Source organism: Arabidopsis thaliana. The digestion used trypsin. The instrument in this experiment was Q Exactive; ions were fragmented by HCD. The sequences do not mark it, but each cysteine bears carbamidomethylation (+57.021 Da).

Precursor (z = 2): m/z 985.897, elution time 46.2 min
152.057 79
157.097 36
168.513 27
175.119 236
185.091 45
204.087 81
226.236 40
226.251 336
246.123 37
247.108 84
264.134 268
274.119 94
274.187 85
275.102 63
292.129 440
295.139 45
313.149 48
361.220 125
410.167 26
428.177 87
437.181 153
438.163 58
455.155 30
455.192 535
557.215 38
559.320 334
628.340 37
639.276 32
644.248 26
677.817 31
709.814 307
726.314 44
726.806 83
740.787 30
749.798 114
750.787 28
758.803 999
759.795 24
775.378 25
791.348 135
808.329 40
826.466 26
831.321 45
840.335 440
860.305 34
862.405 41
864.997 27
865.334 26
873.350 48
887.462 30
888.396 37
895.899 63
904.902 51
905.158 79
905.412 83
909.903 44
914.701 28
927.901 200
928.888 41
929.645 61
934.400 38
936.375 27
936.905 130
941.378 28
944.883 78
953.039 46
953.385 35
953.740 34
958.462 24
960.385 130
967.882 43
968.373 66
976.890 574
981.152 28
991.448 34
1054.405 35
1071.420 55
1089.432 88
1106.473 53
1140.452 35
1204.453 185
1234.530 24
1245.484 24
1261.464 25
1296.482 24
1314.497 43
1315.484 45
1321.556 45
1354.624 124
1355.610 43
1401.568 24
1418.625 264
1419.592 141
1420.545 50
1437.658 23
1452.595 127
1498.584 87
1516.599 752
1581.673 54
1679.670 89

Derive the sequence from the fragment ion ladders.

The precursor at m/z 985.897 with charge 2+ has a neutral mass of 1969.779 Da.

y series read C-terminus first; origin at water plus a proton (19.018):
y1 175.119: +156.101 = R
y2 274.187: +99.068 = V
y3 361.220: +87.033 = S
y5 559.320: +198.100 = possibly P + T
y6 726.314: +166.994 = S(+79.97)
y7 873.350: +147.036 = M(+15.99)
y8 960.385: +87.035 = S
y9 1089.432: +129.047 = E
y10 1204.453: +115.021 = D
y(n) 1516.599: +312.146 = a gap that this step does not resolve
y(n) 1679.670: +163.071 = Y
What is left from the last y ion to MH+: 291.12 = possibly Q + Y

Take a proton (1.007) as the start and read the b series from the N-terminus:
b2 292.129: +291.122 = possibly Q + Y
b3 455.192: +163.063 = Y
b5 639.276: +184.084 = possibly P + S
b(n) 1245.484: +606.208 = a gap that this step does not resolve

Joining the ladders at b 639.276 and y 1204.453: 128.07 = Q

The steps fix [291.122]Y[184.084]QDESM(ox)S(ph)[198.100]SVR, where a mass stands for residues that they leave open.

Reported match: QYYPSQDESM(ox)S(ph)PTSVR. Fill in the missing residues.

291.122 = QY (calculated 291.122)
184.084 = PS (calculated 184.085)
198.100 = PT (calculated 198.100)
The whole peptide comes to 1969.776 Da, against 1969.779 measured.

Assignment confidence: 0.99
Ions assigned:
* 157.097 = internal PS-CO
* 175.119 = y(1)
* 185.091 = internal PS
* 264.134 = a(2)
* 274.119 = b(2)-H2O
* 274.187 = y(2)
* 275.102 = b(2)-NH3
* 292.129 = b(2)
* 295.139 = internal PSQ-H2O
* 313.149 = internal PSQ
* 361.220 = y(3)
* 428.177 = internal PSQD
* 437.181 = b(3)-H2O
* 438.163 = b(3)-NH3
* 455.192 = b(3)
* 559.320 = y(5)
* 628.340 = y(6)-H3PO4
* 639.276 = b(5)
* 644.248 = internal PSQDES
* 709.814 = y(13)-H3PO4(2+)
* 726.314 = y(6)
* 726.806 = y(13)-CH4SO(2+)
* 749.798 = y(13)-H2O(2+)
* 758.803 = y(13)(2+)
* 775.378 = y(7)-H3PO4
* 791.348 = y(14)-H3PO4(2+)
* 840.335 = y(14)(2+)
* 862.405 = y(8)-H3PO4
* 865.334 = b(7)-NH3
* 873.350 = y(7)
* 936.905 = parent-H3PO4(2+)
* 960.385 = y(8)
* 976.890 = parent-H2O(2+)
* 991.448 = y(9)-H3PO4
* 1071.420 = y(9)-H2O
* 1089.432 = y(9)
* 1106.473 = y(10)-H3PO4
* 1140.452 = y(10)-CH4SO
* 1204.453 = y(10)
* 1234.530 = y(11)-H3PO4
* 1245.484 = b(10)
* 1314.497 = b(11)-H3PO4
* 1315.484 = y(11)-NH3
* 1418.625 = y(13)-H3PO4
* 1452.595 = y(13)-CH4SO
* 1498.584 = y(13)-H2O
* 1516.599 = y(13)
* 1581.673 = y(14)-H3PO4
* 1679.670 = y(14)